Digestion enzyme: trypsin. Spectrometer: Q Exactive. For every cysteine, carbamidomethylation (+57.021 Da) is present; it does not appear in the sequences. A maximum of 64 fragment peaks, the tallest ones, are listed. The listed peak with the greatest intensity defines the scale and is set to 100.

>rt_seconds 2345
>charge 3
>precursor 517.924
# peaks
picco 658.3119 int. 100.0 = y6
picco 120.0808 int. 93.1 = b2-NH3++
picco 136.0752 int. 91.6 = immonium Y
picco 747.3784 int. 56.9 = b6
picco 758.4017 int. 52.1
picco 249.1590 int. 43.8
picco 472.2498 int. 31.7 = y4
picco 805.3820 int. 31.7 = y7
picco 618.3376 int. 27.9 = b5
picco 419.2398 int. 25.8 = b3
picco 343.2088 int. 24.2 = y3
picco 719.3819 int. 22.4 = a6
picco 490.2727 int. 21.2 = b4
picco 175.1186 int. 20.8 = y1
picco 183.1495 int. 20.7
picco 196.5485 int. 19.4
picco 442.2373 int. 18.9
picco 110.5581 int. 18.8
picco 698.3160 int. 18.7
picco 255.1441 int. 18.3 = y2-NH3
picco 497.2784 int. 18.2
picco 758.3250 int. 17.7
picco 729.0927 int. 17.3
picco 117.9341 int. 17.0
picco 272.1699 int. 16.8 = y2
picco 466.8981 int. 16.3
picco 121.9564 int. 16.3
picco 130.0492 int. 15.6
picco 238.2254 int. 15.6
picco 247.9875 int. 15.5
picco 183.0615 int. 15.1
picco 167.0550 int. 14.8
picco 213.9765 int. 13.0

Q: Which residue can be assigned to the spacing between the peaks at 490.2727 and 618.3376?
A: The match is glutamine (Q): gap 128.0649, residue mass 128.0586.

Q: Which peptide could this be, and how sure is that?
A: RVYAQEFGEEAPR, confident